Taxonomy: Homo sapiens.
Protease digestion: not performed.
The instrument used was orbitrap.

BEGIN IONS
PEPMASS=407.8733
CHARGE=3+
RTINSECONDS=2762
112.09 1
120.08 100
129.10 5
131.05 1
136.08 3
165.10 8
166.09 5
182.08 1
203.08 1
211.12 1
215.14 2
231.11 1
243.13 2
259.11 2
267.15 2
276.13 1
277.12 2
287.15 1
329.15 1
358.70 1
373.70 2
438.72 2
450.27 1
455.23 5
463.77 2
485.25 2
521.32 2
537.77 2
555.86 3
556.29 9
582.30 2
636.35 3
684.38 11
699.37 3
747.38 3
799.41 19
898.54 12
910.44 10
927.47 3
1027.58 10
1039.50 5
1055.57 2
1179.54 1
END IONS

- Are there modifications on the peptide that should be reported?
  Nope.

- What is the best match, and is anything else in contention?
  FFQDKARFY
Confidence: 99%

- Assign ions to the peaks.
  F immonium at 120.08; y6+ at 799.41; y5+ at 684.38; y7-NH3+ at 910.44; y4+ at 556.29; y7-H2O++ at 455.23; Y immonium at 136.08; y7+ at 927.47; a2+ at 267.15; y3+ at 485.25; y8++ at 537.77; b7-NH3++ at 438.72; FQ internal at 276.13; y2+ at 329.15; y1+ at 182.08; R-NH3 immonium at 112.09

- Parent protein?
  Protein mono-ADP-ribosyltransferase PARP14 (PARP14, Q460N5), residues 753 to 761.

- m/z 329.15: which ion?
  Assignment for m/z 329.15: y2+, i.e. the last 2 residues (FY), charge 1+.